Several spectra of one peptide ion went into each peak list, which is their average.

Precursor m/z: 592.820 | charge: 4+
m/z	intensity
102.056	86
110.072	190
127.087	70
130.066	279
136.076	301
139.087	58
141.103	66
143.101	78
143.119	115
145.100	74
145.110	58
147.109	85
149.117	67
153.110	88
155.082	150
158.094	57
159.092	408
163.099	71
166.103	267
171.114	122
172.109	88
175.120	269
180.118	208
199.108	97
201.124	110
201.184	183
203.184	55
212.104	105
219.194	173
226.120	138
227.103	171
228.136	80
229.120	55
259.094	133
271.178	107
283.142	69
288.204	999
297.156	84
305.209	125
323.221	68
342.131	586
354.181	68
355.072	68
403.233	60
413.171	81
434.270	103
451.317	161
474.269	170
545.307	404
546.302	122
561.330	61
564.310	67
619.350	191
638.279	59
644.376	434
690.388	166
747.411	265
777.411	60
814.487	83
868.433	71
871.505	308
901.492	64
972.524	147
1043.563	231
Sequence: (+304.21)-QWAGPGAAPEDIGGIVAADLR
Conf.: high, 99%
Competing matches: none
Modified residues: an iTRAQ 8-plex tag on the N-terminus
Molecular formula: C98[13C]7H166N29[15N]O32
Monoisotopic mass: 2367.2490 Da
Matched intensity: 67%
Cleavages seen: 14 of 20
Source protein: Tol-Pal system protein TolB (tolB, P0A855)
Residues: 43-63
Order taken from the database: Q1-W2, P5-G6, P9-I12, G14-I15
Peak identities: 102.056 [E immonium], 127.087 [GP-CO internal], 143.119 [IG-CO internal], 155.082 [GP internal], 158.094 [y1-NH3], 159.092 [W immonium], 171.114 [IG internal], 175.120 [y1], 199.108 [PE-CO internal], 201.124 [DI-CO internal], 212.104 [GPG internal], 226.120 [AGP internal], 227.103 [PE internal], 228.136 [IGG internal], 229.120 [DI internal], 271.178 [y2-NH3], 283.142 [AGPG internal], 288.204 [y2], 297.156 [PGAA internal], 305.209 [cleaved tag], 342.131 [PED internal], 403.233 [y3], 413.171 [APED internal], 474.269 [y4], 545.307 [y5], 546.302 [y5+i], 619.350 [b2], 644.376 [y6], 690.388 [b3], 747.411 [b4], 814.487 [y8], 871.505 [y9], 901.492 [b6], 972.524 [b7], 1043.563 [b8]

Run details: The material is from Escherichia coli. The spectra were recorded with HCD fragmentation.